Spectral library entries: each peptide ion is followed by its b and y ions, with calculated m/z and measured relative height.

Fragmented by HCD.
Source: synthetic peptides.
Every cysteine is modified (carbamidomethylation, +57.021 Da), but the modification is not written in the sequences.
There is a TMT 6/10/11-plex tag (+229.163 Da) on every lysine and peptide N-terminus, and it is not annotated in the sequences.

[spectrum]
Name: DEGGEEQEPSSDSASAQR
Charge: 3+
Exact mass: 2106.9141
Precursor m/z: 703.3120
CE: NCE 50
Mass & I(rel) & ion \\
175.119 & 61 & y1 \\
303.178 & 8 & y2 \\
345.197 & 65 & b1 \\
374.215 & 7 & y3 \\
461.247 & 19 & y4 \\
474.240 & 43 & b2 \\
531.261 & 43 & b3 \\
532.284 & 14 & y5 \\
588.283 & 84 & b4 \\
619.316 & 60 & y6 \\
717.325 & 100 & b5 \\
734.343 & 6 & y7 \\
821.375 & 14 & y8 \\
846.368 & 37 & b6 \\
908.407 & 22 & y9 \\
974.426 & 10 & b7 \\
1005.460 & 31 & y10 \\

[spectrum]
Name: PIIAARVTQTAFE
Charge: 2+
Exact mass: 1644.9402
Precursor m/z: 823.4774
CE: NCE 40
Mass & I(rel) & ion \\
148.060 & 17 & y1 \\
295.129 & 55 & y2 \\
327.223 & 10 & b1 \\
426.287 & 44 & b6++ \\
440.307 & 100 & b2 \\
526.345 & 8 & b8++ \\
553.391 & 83 & b3 \\
590.374 & 17 & b9++ \\
624.428 & 59 & b4 \\
640.898 & 39 & b10++ \\
676.417 & 48 & b11++ \\
695.465 & 33 & b5 \\
749.951 & 14 & b12++ \\
851.566 & 7 & b6 \\
951.489 & 5 & y8 \\
1022.527 & 13 & y9 \\
1093.564 & 29 & y10 \\
1206.648 & 30 & y11 \\
1319.732 & 13 & y12 \\

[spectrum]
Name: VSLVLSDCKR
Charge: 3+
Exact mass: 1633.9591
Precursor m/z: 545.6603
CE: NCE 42
Mass & I(rel) & ion \\
175.119 & 41 & y1 \\
266.692 & 5 & y2++ \\
329.239 & 32 & b1 \\
346.707 & 100 & y3++ \\
404.221 & 7 & y4++ \\
416.271 & 40 & b2 \\
447.737 & 6 & y5++ \\
504.279 & 7 & y6++ \\
529.355 & 72 & b3 \\
553.813 & 8 & y7++ \\
610.355 & 6 & y8++ \\
628.423 & 56 & b4 \\
653.871 & 32 & y9++ \\
692.407 & 10 & y3 \\
730.931 & 12 & b9++ \\
741.507 & 5 & b5 \\
807.434 & 3 & y4 \\
828.539 & 2 & b6 \\
894.466 & 11 & y5 \\
943.566 & 11 & b7 \\
1007.551 & 10 & y6 \\
1106.619 & 6 & y7 \\

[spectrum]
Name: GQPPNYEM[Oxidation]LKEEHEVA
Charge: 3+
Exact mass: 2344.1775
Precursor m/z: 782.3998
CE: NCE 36
Mass & I(rel) & ion \\
189.123 & 2 & y2 \\
287.192 & 11 & b1 \\
415.250 & 100 & b2 \\
455.225 & 8 & y4 \\
512.303 & 6 & b3 \\
723.399 & 37 & b5 \\
816.945 & 2 & b10++ \\
881.466 & 3 & b11++ \\
886.462 & 7 & b6 \\
945.987 & 6 & b12++ \\
1014.517 & 1 & b13++ \\
1015.505 & 7 & b7 \\
1070.568 & 2 & y7 \\
1162.540 & 1 & b8 \\
1183.652 & 1 & y8 \\

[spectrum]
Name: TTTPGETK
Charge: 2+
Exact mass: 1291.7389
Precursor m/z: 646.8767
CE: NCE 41
Mass & I(rel) & ion \\
331.218 & 32 & b1 \\
376.276 & 21 & y1 \\
432.266 & 28 & b2 \\
477.323 & 29 & y2 \\
533.313 & 39 & b3 \\
663.387 & 16 & y4 \\
687.387 & 5 & b5 \\
760.440 & 100 & y5 \\
816.430 & 10 & b6 \\
861.488 & 13 & y6 \\
917.478 & 4 & b7 \\
962.536 & 14 & y7 \\

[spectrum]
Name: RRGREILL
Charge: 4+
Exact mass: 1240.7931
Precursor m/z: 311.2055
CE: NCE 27
Mass & I(rel) & ion \\
132.102 & 21 & y1 \\
245.186 & 2 & y2 \\
252.503 & 64 & b4+++ \\
286.184 & 11 & y7+++ \\
295.517 & 100 & b5+++ \\
333.212 & 53 & b6+++ \\
370.907 & 24 & b7+++ \\
378.251 & 8 & b4++ \\
442.772 & 4 & b5++ \\
499.314 & 7 & b6++ \\

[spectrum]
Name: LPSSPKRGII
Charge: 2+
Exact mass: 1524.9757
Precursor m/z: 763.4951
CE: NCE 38
Mass & I(rel) & ion \\
343.254 & 100 & b1 \\
440.307 & 2 & b2 \\
456.813 & 2 & y6++ \\
458.309 & 3 & y4 \\
500.329 & 1 & y7++ \\
527.339 & 2 & b3 \\
534.845 & 2 & b6++ \\
592.372 & 41 & y9++ \\
612.895 & 9 & b7++ \\
614.371 & 4 & b4 \\
641.406 & 4 & b8++ \\
697.948 & 8 & b9++ \\
912.619 & 6 & y6 \\
999.651 & 2 & y7 \\
1086.683 & 4 & y8 \\
1183.736 & 95 & y9 \\

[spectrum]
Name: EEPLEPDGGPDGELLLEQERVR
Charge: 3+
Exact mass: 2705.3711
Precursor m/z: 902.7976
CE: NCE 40
Mass & I(rel) & ion \\
175.119 & 41 & y1 \\
215.648 & 10 & y3++ \\
274.187 & 15 & y2 \\
280.169 & 1 & y4++ \\
344.198 & 12 & y5++ \\
359.213 & 57 & b1 \\
408.720 & 3 & y6++ \\
430.288 & 13 & y3 \\
465.262 & 5 & y7++ \\
488.255 & 100 & b2 \\
521.804 & 6 & y8++ \\
559.331 & 3 & y4 \\
578.346 & 15 & y9++ \\
585.308 & 29 & b3 \\
642.867 & 2 & y10++ \\
671.378 & 75 & y11++ \\
687.390 & 10 & y5 \\
698.392 & 44 & b4 \\
777.418 & 5 & y13++ \\
805.928 & 3 & y14++ \\
816.432 & 9 & y6 \\
827.435 & 83 & b5 \\
834.439 & 43 & y15++ \\
891.953 & 1 & y16++ \\
924.488 & 2 & b6 \\
929.516 & 11 & y7 \\
940.479 & 11 & y17++ \\
1039.515 & 17 & b7 \\
1042.600 & 7 & y8 \\
1096.536 & 5 & b8 \\
1110.069 & 4 & y20++ \\
1153.557 & 10 & b9 \\
1155.684 & 4 & y9 \\
1266.637 & 2 & b21++ \\
1284.727 & 1 & y10 \\
1341.749 & 8 & y11 \\
1365.637 & 2 & b11 \\
1667.871 & 1 & y15 \\